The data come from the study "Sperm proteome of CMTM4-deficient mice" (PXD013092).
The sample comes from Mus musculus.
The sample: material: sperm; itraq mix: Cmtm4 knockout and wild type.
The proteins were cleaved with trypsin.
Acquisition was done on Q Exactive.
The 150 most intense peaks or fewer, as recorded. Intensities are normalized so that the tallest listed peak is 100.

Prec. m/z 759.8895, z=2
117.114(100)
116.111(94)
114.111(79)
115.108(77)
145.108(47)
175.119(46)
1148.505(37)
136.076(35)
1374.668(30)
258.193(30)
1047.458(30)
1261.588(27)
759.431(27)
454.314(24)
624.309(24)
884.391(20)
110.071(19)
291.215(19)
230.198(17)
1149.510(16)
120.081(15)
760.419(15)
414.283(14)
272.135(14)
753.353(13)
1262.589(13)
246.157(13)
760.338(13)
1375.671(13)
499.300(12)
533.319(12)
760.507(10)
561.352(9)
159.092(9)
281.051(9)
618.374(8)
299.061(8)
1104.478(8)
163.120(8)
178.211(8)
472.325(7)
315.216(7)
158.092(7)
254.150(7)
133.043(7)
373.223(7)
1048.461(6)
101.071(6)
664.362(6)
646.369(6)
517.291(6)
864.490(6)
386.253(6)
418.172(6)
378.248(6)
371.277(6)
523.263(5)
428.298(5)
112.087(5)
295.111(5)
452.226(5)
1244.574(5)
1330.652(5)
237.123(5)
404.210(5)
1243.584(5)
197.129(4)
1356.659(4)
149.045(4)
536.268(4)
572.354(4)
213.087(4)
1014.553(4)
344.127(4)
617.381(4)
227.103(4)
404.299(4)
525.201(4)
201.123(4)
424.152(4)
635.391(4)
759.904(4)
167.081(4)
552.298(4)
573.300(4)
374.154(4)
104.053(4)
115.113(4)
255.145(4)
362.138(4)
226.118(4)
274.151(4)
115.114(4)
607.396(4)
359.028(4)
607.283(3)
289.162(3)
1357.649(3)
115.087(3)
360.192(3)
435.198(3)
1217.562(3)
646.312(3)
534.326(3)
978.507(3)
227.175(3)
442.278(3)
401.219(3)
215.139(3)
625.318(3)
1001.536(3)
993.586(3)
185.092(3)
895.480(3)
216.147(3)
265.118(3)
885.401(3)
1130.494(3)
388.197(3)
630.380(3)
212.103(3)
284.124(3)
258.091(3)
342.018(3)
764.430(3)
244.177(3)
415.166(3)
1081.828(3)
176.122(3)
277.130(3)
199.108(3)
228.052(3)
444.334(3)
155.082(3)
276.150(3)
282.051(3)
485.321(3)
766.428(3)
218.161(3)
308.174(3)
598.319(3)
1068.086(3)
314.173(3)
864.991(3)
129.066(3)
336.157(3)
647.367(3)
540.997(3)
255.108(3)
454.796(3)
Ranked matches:
- [iTRAQ4plex]-LLTYMETAYNR 0.99
Modifications: an iTRAQ 4-plex tag on the N-terminus; Chemical formula: C65[13C]3H107N16[15N]O20S; Calculated monoisotopic mass: 1517.7670 Da; Mass error: -1.7 ppm; Share of listed intensity explained: 61%; Neutral mass: 1517.764 Da; Order not fixed by the main ion series: none
Fragment matches:
reporter 117.11
reporter 116.11
reporter 114.11
reporter 115.11
tag ion 145.11
y1 175.12
y9 1148.51
imm(Y) 136.08
b1 258.19
y8 1047.46
y10 1261.59
b3-H2O 454.31
y5 624.31
y7 884.39
a1 230.20
y9 isotope 1149.51
y2-NH3 272.14
y6 753.35
y10 isotope 1262.59
b3 472.33
y1-NH3 158.09
y8 isotope 1048.46
b2 371.28
y4 523.26
imm(R-NH3) 112.09
internal YM 295.11
y3 452.23
internal TY-CO 237.12
y10-H2O 1243.58
internal LT-H2O 197.13
internal MET-H2O 344.13
b4-H2O 617.38
internal TYME 525.20
internal YME 424.15
b4 635.39
imm(M) 104.05
reporter 115.11
internal MET 362.14
reporter 115.11
a4 607.40
y5-NH3 607.28
y2 289.16
y3-NH3 435.20
b7-H2O 978.51
internal LT 215.14
y5 isotope 625.32
b6 895.48
internal TY 265.12
y7 isotope 885.40
y9-H2O 1130.49
y1 isotope 176.12
a3 444.33
b5 766.43
internal TAY 336.16